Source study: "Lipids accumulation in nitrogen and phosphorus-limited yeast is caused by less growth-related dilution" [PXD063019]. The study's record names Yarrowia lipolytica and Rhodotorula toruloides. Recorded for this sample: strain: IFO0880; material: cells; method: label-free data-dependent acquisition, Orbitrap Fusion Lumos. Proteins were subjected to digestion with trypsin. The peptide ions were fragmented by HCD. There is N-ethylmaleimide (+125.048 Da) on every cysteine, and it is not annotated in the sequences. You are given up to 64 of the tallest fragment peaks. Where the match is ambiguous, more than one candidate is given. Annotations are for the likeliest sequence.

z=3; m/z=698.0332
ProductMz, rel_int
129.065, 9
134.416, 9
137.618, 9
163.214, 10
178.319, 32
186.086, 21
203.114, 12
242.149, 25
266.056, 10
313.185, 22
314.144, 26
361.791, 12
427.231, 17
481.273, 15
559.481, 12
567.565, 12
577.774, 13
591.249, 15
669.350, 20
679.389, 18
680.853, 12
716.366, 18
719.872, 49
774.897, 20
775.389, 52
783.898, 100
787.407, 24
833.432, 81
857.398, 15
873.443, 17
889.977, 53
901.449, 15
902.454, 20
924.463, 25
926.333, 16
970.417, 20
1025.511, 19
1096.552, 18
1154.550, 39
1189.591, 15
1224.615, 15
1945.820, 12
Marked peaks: 716.366 is y6; 787.407 is y7 +A; 924.463 is y8 +H; 1025.511 is y9 +T; 1096.552 is y10 +A; 1224.615 is y11 +Q; 669.350 is y12^2 +L; 719.872 is y13^2 +T; 783.898 is y14^2 +Q; 833.432 is y15^2 +V; 889.977 is y16^2 +L; 129.065 is b2 +AG; 186.086 is b3 +G; 314.144 is b4 +Q; 427.231 is b5 +L; 774.897 is y14-H2O^2; 775.389 is y14-NH3^2; 901.449 is b18-NH3^2; 242.149 is internal-QL; 313.185 is internal-LQA
Proposed peptide: AGGQLVQTLQATHAAQNEVR 0.99
Elemental formula: C87H146N30O30
Theoretical neutral mass: 2091.0821 Da
Precursor error: -2.1 ppm
Share of listed intensity explained: 65%
Backbone bonds with an ion: 13 of 19
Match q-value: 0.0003
Protein match: Endoplasmic oxidoreductin 1 (FGENESH: predicted gene_2.61, A0A0K3CCY4)
Protein positions: 349-368
Protein's organism: Rhodotorula toruloides
Measured neutral mass: 2091.078 Da
Order not fixed by the main ion series: A1-G2, A15-R20